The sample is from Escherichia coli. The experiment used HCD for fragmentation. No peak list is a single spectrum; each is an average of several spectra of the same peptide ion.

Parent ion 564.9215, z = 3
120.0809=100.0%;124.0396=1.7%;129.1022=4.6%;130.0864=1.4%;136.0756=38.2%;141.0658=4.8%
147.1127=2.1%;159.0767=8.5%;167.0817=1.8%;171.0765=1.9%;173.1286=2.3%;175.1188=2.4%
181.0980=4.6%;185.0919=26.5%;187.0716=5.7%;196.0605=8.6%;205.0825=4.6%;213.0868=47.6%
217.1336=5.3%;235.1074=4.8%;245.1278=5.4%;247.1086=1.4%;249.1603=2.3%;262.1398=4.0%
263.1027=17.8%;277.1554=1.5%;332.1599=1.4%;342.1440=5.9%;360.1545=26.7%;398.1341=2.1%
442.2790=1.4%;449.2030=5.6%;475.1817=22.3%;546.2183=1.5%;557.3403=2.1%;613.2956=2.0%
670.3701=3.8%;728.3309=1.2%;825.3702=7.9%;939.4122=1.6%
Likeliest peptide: GEYQYLNPN[+0.9840]DHVN[+0.9840]K
Confidence in the match: 0.99
Modifications: deamidation on N9 and deamidation on N13; Molecular formula: C74H105N19O27; Monoisotopic mass: 1691.7427 Da; Explained intensity: 20%; Bond coverage: 7 of 13; Source protein: Aspartate ammonia-lyase (aspA, P0AC38); Taxon: Escherichia coli
Labelled peaks:
147.1127	y1
262.1398	y2
613.2956	y5
728.3309	y6
825.3702	y7
939.4122	y8
187.0716	b2
129.1022	y1-H2O
130.0864	y1-NH3
159.0767	a2
136.0756	imm(Y)